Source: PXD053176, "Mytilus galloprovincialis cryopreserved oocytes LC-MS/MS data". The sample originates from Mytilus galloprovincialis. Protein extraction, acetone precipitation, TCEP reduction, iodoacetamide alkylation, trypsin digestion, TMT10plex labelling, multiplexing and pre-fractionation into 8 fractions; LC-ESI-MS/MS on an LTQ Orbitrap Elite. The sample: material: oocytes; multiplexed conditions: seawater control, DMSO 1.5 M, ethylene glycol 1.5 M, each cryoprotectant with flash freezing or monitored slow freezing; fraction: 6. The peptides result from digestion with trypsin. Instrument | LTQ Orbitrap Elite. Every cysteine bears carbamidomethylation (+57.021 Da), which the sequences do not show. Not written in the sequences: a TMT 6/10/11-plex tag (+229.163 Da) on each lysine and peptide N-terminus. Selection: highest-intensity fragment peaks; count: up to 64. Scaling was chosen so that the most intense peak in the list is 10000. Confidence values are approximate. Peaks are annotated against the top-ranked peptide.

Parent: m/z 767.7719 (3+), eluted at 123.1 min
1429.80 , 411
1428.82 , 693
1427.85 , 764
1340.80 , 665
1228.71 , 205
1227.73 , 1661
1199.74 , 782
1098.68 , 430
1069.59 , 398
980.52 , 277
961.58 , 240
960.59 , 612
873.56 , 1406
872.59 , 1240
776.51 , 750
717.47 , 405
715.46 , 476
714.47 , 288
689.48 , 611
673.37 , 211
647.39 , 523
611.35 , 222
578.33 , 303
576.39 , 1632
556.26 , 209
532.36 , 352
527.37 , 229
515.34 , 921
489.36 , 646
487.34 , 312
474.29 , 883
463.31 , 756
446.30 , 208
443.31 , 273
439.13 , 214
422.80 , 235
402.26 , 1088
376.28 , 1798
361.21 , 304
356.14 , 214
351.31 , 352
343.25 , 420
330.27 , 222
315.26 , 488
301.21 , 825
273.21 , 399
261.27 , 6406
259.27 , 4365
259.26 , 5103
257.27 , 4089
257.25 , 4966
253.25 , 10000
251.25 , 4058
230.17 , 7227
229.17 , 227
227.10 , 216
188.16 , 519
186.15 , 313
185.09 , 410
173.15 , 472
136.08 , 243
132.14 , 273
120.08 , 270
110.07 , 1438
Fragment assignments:
- cleaved tag, 230.17
- a1, 315.26
- b1, 343.25
- y1, 376.28
- y5++, 402.26
- y2, 463.31
- y7++, 515.34
- b3, 527.37
- y4, 647.39
Top hit: ILANMDQGEAIIRPSSK
Confidence in the match: 0.90
Runners-up: none in contention
Elemental formula: C94[13C]8H175N25[15N]2O30S
Calculated monoisotopic mass: 2300.2928 Da
Bond coverage: 7 of 16
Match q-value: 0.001
Protein's organism: Mytilus galloprovincialis
Probable second peptide in the scan: ATLKPEEISPSISLK (3+), giving y2 489.36, y3 576.39, y4 689.48, y5 776.51, b4 872.59, y6 873.56, y7 960.59, b9 1427.85, y11 1428.82